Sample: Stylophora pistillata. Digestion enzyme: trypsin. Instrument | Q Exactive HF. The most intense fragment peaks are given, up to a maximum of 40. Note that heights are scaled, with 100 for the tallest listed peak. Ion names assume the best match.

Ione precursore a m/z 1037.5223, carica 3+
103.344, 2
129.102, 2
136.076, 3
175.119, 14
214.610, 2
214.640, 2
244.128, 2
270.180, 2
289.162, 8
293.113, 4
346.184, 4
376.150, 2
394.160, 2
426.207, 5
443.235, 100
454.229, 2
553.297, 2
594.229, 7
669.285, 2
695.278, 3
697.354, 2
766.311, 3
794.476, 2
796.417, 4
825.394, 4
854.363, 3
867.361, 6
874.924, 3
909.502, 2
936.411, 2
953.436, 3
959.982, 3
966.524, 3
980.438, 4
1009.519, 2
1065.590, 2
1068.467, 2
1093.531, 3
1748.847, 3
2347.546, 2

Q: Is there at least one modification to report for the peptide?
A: Yes, the peptide carries trioxidation on C25.

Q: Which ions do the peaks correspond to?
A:
y1+ +R	175.119
y2+ +N	289.162
y3+ +G	346.184
y4+ +P	443.235
y5+ +C(triox)	594.229
y6+ +T	695.278
y7+ +A	766.311
y8+ +T	867.361
y9+ +I	980.438
y10+ +L	1093.531
b2+ +YE	293.113
b3+ +T	394.160
b5+ +FQ	669.285
b7+ +NA	854.363
b8+ +V	953.436
b9+ +D	1068.467
b15++	825.394
b16+ +V	1748.847
b16++	874.924
b18++ +LG	959.982
b19++ +V	1009.519
y4-NH3+	426.207
b3-H2O+	376.150
b8-NH3+	936.411
internal DK	244.128
internal VLG	270.180
internal PDGLA	454.229
internal PDGLAV	553.297
Y immonium	136.076

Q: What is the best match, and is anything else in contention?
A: YETFQNAVDKPDGLAVLGVLITATC(triox)PGNR, probability 90%

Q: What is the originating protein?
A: carbonic anhydrase (CA2, C0IX24), residues 146 to 174.

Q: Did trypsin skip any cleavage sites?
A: No site was missed.

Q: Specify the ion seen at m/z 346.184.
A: m/z 346.184 represents y3+, namely the last 3 residues (GNR), charge 1+.